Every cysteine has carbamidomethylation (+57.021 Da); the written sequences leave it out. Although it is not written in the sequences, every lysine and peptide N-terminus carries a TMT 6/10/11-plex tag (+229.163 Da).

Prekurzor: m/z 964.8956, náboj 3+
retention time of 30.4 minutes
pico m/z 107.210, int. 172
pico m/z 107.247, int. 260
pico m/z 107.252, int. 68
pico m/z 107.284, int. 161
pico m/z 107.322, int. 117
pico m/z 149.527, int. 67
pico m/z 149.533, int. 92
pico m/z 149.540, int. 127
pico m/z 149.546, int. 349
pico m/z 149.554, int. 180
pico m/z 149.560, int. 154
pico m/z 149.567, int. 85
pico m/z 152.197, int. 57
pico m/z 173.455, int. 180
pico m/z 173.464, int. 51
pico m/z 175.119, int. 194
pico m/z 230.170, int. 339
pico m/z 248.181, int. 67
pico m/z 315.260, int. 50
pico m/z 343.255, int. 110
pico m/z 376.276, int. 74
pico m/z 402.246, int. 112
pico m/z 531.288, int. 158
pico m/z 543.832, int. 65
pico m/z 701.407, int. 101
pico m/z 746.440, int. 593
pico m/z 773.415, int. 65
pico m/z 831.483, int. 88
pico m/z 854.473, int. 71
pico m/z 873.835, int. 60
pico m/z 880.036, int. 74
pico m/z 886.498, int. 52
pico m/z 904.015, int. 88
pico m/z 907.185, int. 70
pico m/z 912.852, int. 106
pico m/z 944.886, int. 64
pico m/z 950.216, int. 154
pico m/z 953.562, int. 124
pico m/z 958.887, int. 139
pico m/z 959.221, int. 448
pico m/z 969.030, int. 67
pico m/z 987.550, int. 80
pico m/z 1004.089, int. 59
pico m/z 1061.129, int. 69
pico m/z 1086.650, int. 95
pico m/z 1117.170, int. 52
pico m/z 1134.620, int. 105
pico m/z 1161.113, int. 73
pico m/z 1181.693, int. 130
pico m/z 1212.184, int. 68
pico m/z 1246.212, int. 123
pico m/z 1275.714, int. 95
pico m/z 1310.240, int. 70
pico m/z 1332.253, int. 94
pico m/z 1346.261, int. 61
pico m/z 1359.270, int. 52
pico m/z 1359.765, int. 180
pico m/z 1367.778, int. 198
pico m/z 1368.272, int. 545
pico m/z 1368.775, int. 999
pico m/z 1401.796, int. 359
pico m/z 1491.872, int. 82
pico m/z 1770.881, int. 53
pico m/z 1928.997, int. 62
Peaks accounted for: 175.119 (y1) | 402.246 (y3) | 531.288 (y4) | 773.415 (y6) | 886.498 (y7) | 987.550 (y8) | 1134.620 (y9) | 1491.872 (y10) | 746.440 (y10^2) | 854.473 (y12^2) | 904.015 (y13^2) | 1275.714 (y17^2) | 343.255 (b1) | 1086.650 (b5) | 543.832 (b5^2) | 1401.796 (b8) | 701.407 (b8^2) | 880.036 (b9^2) | 953.562 (b10^2) | 1004.089 (b11^2) | 1117.170 (b13^2) | 1181.693 (b14^2) | 1246.212 (b15^2) | 1310.240 (b16^2) | 1359.765 (b17^2) | 315.260 (a1) | 958.887 (parent-18^3) | 959.221 (parent-17^3) | 230.170 (cleaved tag)
Candidate: LQKEEVTDKFTLLEEQVR (0.99)
Modifications: only the fixed ones; Chemical formula: C121[13C]12H221N28[15N]3O39; Error: +2.5 ppm; Protein match: Cilia- and flagella-associated protein 157 (CFAP157, Q5JU67); Species: Homo sapiens; Order not fixed by the main ion series: Q2-E5, T7-D8

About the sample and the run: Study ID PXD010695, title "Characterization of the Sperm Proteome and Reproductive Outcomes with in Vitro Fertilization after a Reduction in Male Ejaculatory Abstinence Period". Origin (species): Homo sapiens. Recorded for this sample: material: sperm from semen; clinical group: normal. The sample was digested using trypsin. Instrument: Orbitrap Fusion (fragmentation by HCD).